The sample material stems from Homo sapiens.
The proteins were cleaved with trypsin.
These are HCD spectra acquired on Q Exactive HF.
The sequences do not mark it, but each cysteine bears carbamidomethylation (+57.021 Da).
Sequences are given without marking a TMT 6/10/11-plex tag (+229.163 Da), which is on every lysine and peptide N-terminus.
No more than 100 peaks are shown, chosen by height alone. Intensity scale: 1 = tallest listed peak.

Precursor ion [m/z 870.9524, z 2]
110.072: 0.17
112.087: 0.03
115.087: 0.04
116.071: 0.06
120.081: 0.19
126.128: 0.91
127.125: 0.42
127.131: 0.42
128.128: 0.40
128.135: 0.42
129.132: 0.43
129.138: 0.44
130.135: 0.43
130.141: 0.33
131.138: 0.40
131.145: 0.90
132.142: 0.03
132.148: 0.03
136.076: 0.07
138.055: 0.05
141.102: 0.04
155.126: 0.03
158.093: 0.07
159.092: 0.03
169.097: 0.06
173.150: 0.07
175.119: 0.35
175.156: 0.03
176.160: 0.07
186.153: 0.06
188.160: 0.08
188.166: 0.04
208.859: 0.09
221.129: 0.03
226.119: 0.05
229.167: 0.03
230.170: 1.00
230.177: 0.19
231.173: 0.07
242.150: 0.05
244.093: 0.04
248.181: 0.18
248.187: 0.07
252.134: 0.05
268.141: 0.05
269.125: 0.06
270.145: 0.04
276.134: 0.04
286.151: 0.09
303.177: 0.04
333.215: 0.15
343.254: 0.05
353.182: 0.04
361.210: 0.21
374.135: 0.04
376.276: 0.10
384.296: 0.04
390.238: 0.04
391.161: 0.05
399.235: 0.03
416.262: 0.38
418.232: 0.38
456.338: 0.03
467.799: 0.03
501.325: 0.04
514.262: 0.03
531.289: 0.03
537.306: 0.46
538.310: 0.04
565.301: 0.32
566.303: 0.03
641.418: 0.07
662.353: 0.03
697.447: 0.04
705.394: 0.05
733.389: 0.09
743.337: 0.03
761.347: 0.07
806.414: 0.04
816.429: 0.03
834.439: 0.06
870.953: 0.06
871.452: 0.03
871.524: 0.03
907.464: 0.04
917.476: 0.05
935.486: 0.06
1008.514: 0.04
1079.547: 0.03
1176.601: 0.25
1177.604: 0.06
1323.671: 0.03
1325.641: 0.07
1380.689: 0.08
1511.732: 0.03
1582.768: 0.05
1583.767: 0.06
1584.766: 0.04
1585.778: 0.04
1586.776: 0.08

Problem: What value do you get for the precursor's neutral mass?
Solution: Result 1739.890 Da; calc: (m/z − 1.00728) × 2.

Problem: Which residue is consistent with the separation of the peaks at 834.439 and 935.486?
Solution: The match is threonine (T): gap 101.047, residue mass 101.048.

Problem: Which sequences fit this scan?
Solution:
1. MGFPATTFQDIQR (confidence 99%)

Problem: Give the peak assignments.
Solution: {"175.12": "y1", "303.18": "y2", "416.26": "y3", "531.29": "y4", "806.41": "y6", "907.46": "y7", "1008.51": "y8", "1079.55": "y9", "1176.60": "y10", "1323.67": "y11", "1380.69": "y12", "361.21": "b1", "418.23": "b2", "565.30": "b3", "662.35": "b4", "733.39": "b5", "834.44": "b6", "935.49": "b7", "1325.64": "b10", "158.09": "y1-NH3", "286.15": "y2-NH3", "399.24": "y3-NH3", "514.26": "y4-NH3", "816.43": "b6-H2O", "917.48": "b7-H2O", "333.22": "a1", "390.24": "a2", "537.31": "a3", "705.39": "a5", "870.95": "precursor^2+", "141.10": "internal PA-CO", "169.10": "internal PA", "242.15": "internal IQ", "244.09": "internal QD", "252.13": "internal PAT-H2O", "270.15": "internal PAT", "276.13": "internal FQ", "391.16": "internal FQD", "112.09": "R-NH3 immonium", "120.08": "F immonium", "230.17": "cleaved tag", "126.13": "tag reporter", "127.13": "tag reporter", "127.13": "tag reporter", "128.13": "tag reporter", "128.14": "tag reporter", "129.13": "tag reporter", "129.14": "tag reporter", "130.14": "tag reporter", "130.14": "tag reporter", "131.14": "tag reporter", "131.15": "tag reporter", "132.14": "tag reporter M+1", "132.15": "tag reporter M+1", "231.17": "cleaved tag M+1", "538.31": "a3 M+1", "566.30": "b3 M+1", "871.45": "precursor^2+ M+1", "1177.60": "y10 M+1"}

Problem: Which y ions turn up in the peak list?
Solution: y1, y2, y3, y4, y6, y7, y8, y9, y10, y11 and y12.